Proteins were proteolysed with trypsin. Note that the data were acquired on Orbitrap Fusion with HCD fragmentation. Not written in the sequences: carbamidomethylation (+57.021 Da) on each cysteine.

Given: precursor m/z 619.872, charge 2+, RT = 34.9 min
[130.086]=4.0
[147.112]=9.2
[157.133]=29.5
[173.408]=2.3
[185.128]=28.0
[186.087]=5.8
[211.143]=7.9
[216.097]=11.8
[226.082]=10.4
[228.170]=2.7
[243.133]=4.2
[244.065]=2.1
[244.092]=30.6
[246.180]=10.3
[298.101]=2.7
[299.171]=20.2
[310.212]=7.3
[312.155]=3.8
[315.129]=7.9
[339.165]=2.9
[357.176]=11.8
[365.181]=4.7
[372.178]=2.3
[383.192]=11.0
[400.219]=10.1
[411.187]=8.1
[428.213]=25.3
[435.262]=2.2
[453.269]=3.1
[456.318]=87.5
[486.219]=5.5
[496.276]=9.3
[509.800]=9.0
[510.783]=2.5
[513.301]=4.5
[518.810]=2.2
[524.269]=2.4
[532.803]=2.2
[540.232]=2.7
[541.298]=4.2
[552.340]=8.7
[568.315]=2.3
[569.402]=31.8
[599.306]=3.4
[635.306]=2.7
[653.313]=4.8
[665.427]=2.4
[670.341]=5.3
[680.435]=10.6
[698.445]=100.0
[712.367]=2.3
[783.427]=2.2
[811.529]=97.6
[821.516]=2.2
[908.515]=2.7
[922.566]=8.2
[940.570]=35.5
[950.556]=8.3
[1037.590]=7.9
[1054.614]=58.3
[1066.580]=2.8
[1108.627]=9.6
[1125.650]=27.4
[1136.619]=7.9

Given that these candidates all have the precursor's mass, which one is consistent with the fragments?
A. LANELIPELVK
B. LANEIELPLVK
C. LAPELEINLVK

It is B, LANEIELPLVK. b and y ion matches: 11 for A, 15 for B and 5 for C.

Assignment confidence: very strong
Matched peaks: 130.086 y1-NH3, 147.112 y1, 157.133 a2, 185.128 b2, 186.087 AN internal, 211.143 LP internal, 216.097 NE-CO internal, 226.082 NE-H2O internal, 228.170 y2-H2O, 243.133 EI internal, 244.092 NE internal, 246.180 y2, 299.171 b3, 310.212 PLV internal, 315.129 ANE internal, 339.165 NEI-H2O internal, 357.176 NEI internal, 372.178 EIE internal, 400.219 a4, 411.187 b4-NH3, 428.213 b4, 453.269 IELP internal, 456.318 y4, 486.219 NEIE internal, 513.301 a5, 518.810 y9-H2O 2+, 524.269 b5-NH3, 541.298 b5, 569.402 y5, 653.313 b6-NH3, 670.341 b6, 680.435 y6-H2O, 698.445 y6, 783.427 b7, 811.529 y7, 922.566 y8-H2O, 940.570 y8, 1037.590 y9-NH3, 1054.614 y9, 1108.627 y10-NH3, 1125.650 y10